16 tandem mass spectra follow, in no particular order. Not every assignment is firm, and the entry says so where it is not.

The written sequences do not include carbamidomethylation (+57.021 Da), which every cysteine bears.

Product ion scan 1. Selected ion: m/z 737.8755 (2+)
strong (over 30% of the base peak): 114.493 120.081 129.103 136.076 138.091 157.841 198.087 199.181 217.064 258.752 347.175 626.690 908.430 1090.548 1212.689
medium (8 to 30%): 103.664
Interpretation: no peptide assigned

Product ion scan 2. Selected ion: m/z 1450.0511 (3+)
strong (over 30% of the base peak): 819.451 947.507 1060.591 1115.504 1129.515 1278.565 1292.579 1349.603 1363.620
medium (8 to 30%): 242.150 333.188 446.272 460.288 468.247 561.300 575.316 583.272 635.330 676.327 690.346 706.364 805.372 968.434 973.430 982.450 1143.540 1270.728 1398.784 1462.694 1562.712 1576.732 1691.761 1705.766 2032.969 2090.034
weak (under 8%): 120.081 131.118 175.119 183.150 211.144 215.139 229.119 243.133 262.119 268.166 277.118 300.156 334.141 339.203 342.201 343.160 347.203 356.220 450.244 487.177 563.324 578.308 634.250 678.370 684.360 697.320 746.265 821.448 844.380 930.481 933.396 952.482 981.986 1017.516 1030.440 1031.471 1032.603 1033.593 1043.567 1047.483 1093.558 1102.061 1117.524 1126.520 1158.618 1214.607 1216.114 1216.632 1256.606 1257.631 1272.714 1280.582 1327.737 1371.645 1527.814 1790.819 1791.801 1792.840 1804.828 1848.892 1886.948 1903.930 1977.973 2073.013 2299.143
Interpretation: LQANAHAIQLPIGAEDNFEGIIDLVE(me)NVAYFYEDDLGTR (very weak, 15%); LQANAHAIQLPIGAEDNFEGIID(me)LVENVAYFYEDDLGTR (very weak, 15%); none of these (moderate, 70%)
Fragment matches, assuming the first: 175.119: y1, 333.188: y3, 446.272: y4, 561.300: y5, 676.327: y6, 805.372: y7, 968.434: y8, 1115.504: y9, 1278.565: y10, 1349.603: y11, 1562.712: y13, 1705.766: y14, 1804.828: y15, 242.150: b2, 635.330: b6, 706.364: b7, 819.451: b8, 947.507: b9, 1060.591: b10, 1270.728: b12, 1327.737: b13, 1398.784: b14, 952.482: b18^2, 2090.034: b20, 1102.061: b21^2, 1216.114: b23^2, 844.380: y14-18^2, 1848.892: y33-17^2, 930.481: b9-17, 1043.567: b10-17, 1886.948: b18-17, 2073.013: b20-17, 1093.558: b21-17^2, 678.370: a7, 1032.603: a10, 183.150: internal LP-28, 211.144: internal LP, 215.139: internal VE(me)-28, 229.119: internal ID, 243.133: internal VE(me), 262.119: internal NF, 268.166: internal PIG, 277.118: internal FE, 300.156: internal EGI, 334.141: internal FEG, 339.203: internal QLP, 342.201: internal IID, 356.220: internal LVE(me), 450.244: internal HAIQ, 468.247: internal PIGAE, 583.272: internal PIGAED, 120.081: imm. F

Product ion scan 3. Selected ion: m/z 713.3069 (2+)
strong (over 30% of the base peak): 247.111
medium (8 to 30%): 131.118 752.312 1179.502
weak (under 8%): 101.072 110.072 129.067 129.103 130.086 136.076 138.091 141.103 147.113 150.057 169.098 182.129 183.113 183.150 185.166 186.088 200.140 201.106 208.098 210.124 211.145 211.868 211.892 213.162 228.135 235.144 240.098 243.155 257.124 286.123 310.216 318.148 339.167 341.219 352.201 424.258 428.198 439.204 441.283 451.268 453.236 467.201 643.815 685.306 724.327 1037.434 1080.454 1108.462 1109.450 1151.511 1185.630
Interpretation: ANSGHPGMPMGAAPM (very strong, 99%)
Fragment matches: 150.057: y1, 247.111: y2, 318.148: y3, 186.088: b2, 467.201: b5, 752.312: b8, 1037.434: b11, 1108.462: b12, 1179.502: b13, 439.204: a5, 1151.511: a13, 101.072: internal GA-28, 129.067: internal GA, 141.103: internal AP-28, 169.098: internal AP, 286.123: internal PGM, 428.198: internal PMGAA, 110.072: imm. H

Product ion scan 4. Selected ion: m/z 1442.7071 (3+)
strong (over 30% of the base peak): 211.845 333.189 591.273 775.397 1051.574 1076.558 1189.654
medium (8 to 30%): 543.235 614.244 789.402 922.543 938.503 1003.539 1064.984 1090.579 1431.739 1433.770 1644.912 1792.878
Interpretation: LTEEDWVHINQALSYMKLEDIQDKYLDQLSGGQCQR picked at isotope +2 (very weak, 30%); VVESGGGLVQPGGSLRLSCATSGFTFSDFYM(ox)EWVRQTPGK picked at isotope +2 (very weak, 5%); none of these (moderate, 65%)
Fragment matches, assuming the first: 591.273: y4, 775.397: b13^2

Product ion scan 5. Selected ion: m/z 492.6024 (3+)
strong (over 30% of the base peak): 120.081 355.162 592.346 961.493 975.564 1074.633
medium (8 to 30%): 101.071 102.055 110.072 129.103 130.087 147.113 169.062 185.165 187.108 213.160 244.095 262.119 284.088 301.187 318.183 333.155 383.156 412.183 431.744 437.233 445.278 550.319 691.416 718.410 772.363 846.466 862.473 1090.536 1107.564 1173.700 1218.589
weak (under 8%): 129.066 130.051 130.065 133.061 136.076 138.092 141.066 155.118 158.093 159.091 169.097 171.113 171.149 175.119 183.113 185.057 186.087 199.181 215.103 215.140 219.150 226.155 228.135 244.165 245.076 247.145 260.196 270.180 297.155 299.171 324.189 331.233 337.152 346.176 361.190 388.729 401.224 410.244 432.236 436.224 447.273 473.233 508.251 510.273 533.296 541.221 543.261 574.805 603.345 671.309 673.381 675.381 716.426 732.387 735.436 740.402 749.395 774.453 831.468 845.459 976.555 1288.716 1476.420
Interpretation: EGDVVIIRYEGPK picked at isotope +1 (very strong, 99%)
Fragment matches: 147.113: y1, 244.165: y2, 301.187: y3, 749.395: y6, 862.473: y7, 431.744: y7^2, 975.564: y8, 1074.633: y9, 1173.700: y10, 1288.716: y11, 673.381: y12^2, 129.103: y1-18, 130.087: y1-17, 226.155: y2-18, 845.459: y7-17, 169.062: b2-18, 284.088: b3-18, 383.156: b4-18, 102.055: a1, 136.076: imm. Y, 846.466: y7-17 13C

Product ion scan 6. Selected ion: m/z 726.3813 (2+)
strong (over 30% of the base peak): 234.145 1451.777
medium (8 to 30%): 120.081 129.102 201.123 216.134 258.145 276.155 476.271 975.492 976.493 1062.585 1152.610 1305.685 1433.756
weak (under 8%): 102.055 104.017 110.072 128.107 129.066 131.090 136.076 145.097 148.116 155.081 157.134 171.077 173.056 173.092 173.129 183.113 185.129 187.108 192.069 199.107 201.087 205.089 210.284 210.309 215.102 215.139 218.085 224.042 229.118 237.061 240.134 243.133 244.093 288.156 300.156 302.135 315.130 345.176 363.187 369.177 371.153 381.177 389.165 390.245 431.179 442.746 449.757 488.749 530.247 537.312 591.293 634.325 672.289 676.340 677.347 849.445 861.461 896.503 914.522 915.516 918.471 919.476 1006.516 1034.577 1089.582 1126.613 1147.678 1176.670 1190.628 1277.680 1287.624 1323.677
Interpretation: LADFRGSLDLESK picked at isotope +1 (very strong, 99%)
Fragment matches: 234.145: y2, 363.187: y3, 476.271: y4, 591.293: y5, 185.129: b2, 300.156: b3, 975.492: b9, 129.102: y1-18, 216.134: y2-18, 345.176: y3-18, 1287.624: b12-17, 157.134: a2, 240.134: internal GSL-18, 258.145: internal GSL, 102.055: imm. E, 120.081: imm. F, 976.493: b9 13C

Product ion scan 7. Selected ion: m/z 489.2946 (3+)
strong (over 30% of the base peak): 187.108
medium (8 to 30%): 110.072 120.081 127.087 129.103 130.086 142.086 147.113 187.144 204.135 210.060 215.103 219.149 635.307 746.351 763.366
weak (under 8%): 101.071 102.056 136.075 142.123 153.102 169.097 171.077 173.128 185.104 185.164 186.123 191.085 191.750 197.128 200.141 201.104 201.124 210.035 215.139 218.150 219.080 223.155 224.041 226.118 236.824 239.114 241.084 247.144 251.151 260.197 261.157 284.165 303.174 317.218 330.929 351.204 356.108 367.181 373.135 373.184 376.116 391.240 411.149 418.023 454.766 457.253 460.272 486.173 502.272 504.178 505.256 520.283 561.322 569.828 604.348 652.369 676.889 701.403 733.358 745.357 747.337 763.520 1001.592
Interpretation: ITIHTAKPGMVIGK (strong, 90%)
Fragment matches: 147.113: y1, 204.135: y2, 317.218: y3, 604.348: y6, 701.403: y7, 351.204: y7^2, 569.828: y11^2, 676.889: y13^2, 215.139: b2, 460.272: b9^2, 129.103: y1-18, 130.086: y1-17, 186.123: y2-18, 187.108: y2-17, 197.128: b2-18, 187.144: a2, 200.141: internal AK, 223.155: internal IH-28, 239.114: internal HT, 251.151: internal IH, 110.072: imm. H

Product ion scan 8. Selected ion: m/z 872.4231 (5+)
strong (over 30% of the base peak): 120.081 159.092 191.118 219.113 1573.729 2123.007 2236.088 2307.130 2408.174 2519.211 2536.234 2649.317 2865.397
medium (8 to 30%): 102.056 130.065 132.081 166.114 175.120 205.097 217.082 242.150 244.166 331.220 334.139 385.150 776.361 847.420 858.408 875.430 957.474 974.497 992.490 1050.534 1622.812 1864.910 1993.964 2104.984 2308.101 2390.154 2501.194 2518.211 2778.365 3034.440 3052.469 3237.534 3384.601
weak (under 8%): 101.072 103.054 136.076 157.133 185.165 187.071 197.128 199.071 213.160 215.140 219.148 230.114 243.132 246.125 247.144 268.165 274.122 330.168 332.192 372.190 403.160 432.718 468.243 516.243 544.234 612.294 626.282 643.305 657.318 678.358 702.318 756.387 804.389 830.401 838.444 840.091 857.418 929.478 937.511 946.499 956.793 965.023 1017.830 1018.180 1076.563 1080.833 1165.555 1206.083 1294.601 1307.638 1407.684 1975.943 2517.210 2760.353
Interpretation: AFIN(deam)GNTGVVFGEWSEIQTAIEENQSKIEDYVVENDRR (strong, 85%); AFINGN(deam)TGVVFGEWSEIQTAIEENQSKIEDYVVENDRR (very weak, 10%)
Fragment matches, assuming the first: 175.120: y1, 331.220: y2, 166.114: y2^2, 1050.534: y8, 1165.555: y9, 1294.601: y10, 1407.684: y11, 1622.812: y13, 1864.910: y15, 1993.964: y16, 2307.130: y19, 2408.174: y20, 2536.234: y21, 2649.317: y22, 2778.365: y23, 2865.397: y24, 1017.830: y25^3, 3237.534: y27, 3384.601: y28, 219.113: b2, 332.192: b3, 776.361: b8, 875.430: b9, 974.497: b10, 1307.638: b13, 2123.007: b20, 2236.088: b21, 1975.943: y16-18, 2390.154: y20-18, 2518.211: y21-18, 2519.211: y21-17, 2760.353: y23-18, 3034.440: y25-17, 702.318: b7-17, 857.418: b9-18, 858.408: b9-17, 957.474: b10-17, 2104.984: b20-18, 191.118: a2, 946.499: a10, 187.071: internal GE, 199.071: internal SE-18, 205.097: internal FG, 215.140: internal EI-28, 217.082: internal SE, 219.148: internal VF-28, 230.114: internal QT, 242.150: internal IQ, 243.132: internal EI, 247.144: internal VF, 330.168: internal SEI, 334.139: internal FGE, 372.190: internal NTGV, 385.150: internal EWS-18, 403.160: internal EWS, 516.243: internal WSEI, 101.072: imm. Q, 102.056: imm. E, 120.081: imm. F, 136.076: imm. Y, 159.092: imm. W

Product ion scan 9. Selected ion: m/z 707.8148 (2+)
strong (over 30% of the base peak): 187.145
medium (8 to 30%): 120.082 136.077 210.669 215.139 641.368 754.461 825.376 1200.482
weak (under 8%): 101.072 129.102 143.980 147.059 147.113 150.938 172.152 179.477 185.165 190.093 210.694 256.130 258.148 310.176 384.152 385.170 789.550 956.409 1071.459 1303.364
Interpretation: none found

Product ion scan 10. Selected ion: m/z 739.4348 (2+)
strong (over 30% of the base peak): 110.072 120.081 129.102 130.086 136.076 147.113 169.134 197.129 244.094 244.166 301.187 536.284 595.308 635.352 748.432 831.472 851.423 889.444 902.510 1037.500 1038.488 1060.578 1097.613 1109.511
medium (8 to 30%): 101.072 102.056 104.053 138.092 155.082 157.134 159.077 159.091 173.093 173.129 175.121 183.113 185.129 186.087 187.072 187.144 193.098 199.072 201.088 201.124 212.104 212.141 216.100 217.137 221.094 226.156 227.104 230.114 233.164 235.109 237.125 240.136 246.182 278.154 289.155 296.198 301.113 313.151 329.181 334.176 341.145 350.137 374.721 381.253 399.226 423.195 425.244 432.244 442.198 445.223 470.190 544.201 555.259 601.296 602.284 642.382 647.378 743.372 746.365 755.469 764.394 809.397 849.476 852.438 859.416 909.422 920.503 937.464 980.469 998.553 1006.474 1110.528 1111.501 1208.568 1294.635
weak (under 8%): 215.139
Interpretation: LAPVVNELPIEGVK (strong, 90%)
Fragment matches: 147.113: y1, 246.182: y2, 432.244: y4, 642.382: y6, 755.469: y7, 998.553: y9, 1097.613: y10, 647.378: y12^2, 185.129: b2, 381.253: b4, 129.102: y1-18, 130.086: y1-17, 157.134: a2, 102.056: imm. E

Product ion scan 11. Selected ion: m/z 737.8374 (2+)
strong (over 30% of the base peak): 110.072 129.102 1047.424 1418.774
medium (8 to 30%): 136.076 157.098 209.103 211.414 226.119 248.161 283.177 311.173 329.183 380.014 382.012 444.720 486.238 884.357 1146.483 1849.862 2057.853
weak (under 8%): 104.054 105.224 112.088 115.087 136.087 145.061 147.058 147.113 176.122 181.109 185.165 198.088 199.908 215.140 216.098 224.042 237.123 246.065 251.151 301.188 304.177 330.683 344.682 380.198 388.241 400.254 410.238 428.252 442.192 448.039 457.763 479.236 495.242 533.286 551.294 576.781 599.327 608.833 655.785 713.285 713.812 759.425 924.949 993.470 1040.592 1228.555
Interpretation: none found

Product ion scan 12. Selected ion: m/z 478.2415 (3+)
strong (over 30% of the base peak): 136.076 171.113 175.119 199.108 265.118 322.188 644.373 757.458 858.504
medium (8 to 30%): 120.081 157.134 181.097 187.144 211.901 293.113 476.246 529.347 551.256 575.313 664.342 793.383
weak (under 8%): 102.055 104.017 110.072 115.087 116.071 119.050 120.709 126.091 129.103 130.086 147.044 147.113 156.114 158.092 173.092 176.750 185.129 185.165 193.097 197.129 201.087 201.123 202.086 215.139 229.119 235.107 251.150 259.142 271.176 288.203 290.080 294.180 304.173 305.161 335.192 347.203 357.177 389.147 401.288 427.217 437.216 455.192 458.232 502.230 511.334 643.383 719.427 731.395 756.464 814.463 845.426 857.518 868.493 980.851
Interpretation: unidentified

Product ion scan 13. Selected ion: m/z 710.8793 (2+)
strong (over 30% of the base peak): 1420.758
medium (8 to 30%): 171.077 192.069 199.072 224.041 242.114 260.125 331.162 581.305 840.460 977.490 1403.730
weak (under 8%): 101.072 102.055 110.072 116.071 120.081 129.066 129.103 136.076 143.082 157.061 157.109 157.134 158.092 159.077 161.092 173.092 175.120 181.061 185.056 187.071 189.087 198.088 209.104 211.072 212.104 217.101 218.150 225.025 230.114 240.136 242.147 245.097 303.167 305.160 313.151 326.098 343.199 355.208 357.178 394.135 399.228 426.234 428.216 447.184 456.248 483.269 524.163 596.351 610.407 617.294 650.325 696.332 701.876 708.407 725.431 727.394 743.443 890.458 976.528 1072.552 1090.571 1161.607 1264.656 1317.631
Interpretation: RGAIVIDN(deam)TSAFR (moderate, 80%); none of these (very weak, 20%)
Fragment matches: 175.120: y1, 581.305: y5, 696.332: y6, 1264.656: y12, 610.407: b6, 725.431: b7, 840.460: b8, 157.109: y1-18, 158.092: y1-17, 305.160: y2-17, 708.407: b7-17, 701.876: p-18^2, 1420.758: p, 120.081: imm. F

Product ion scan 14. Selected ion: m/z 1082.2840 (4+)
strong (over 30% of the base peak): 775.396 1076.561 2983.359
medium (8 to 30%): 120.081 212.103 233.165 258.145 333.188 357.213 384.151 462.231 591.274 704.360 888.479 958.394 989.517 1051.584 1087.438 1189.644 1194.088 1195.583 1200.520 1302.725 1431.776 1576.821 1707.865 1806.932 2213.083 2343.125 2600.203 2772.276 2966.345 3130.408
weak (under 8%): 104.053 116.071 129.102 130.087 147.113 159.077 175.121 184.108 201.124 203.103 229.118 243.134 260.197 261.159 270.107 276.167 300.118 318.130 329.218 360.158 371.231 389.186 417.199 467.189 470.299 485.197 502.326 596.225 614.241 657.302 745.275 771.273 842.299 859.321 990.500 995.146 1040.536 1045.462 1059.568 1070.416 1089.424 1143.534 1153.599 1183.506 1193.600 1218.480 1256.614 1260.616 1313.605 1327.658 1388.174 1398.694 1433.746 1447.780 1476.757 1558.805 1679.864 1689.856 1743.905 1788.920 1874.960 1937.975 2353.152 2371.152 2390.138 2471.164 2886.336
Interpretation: TTDVTGIIHLPE(me)GVEMVMPGDNTEMNVELISTIAIEEGTR (moderate, 75%); TTDVTGIIHLPEGVE(me)MVMPGDNTEMNVELISTIAIEEGTR (very weak, 10%); none of these (very weak, 15%)
Fragment matches, assuming the first: 175.121: y1, 276.167: y2, 333.188: y3, 462.231: y4, 591.274: y5, 704.360: y6, 775.396: y7, 888.479: y8, 1076.561: y10, 1189.644: y11, 1302.725: y12, 1431.776: y13, 203.103: b2, 318.130: b3, 417.199: b4, 1051.584: b10, 1447.780: b14, 1576.821: b15, 1707.865: b16, 1806.932: b17, 1937.975: b18, 2371.152: y22-18, 300.118: b3-18, 1558.805: b15-18, 1689.856: b16-18, 1788.920: b17-18, 1679.864: a16, 159.077: internal TG, 201.124: internal VT, 229.118: internal VE, 243.134: internal EL, 258.145: internal VTG, 270.107: internal PGD, 360.158: internal VEM, 371.231: internal VTGI, 384.151: internal PGDN, 485.197: internal PGDNT, 614.241: internal PGDNTE, 104.053: imm. M

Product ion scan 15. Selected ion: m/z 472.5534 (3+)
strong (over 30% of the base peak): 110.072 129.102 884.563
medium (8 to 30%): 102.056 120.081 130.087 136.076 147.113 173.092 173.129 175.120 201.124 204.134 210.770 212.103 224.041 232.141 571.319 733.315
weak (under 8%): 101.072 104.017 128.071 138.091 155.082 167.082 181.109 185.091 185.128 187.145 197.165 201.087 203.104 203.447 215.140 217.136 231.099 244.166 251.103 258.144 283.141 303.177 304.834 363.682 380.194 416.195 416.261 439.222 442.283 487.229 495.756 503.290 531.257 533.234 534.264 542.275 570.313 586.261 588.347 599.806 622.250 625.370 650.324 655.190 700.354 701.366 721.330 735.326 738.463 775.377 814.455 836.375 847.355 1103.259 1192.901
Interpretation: no confident match

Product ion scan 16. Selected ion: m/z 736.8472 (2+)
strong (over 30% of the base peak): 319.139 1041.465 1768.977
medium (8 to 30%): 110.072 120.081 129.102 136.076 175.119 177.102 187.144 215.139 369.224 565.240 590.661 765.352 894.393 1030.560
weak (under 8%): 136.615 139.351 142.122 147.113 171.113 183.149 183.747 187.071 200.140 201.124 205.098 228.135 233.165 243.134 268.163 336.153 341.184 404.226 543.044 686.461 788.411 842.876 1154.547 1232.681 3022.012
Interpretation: GFNLFESLSE(me)CR (strong, 85%); none of these (very weak, 15%)
Fragment matches: 175.119: y1, 565.240: y4, 765.352: y6, 894.393: y7, 1041.465: y8, 1154.547: y9, 205.098: b2, 319.139: b3, 177.102: a2, 120.081: imm. F

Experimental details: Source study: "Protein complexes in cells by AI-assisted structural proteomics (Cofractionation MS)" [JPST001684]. The analysed material came from Bacillus subtilis subsp. subtilis str. 168. The protease used was trypsin. Instrument: Q Exactive.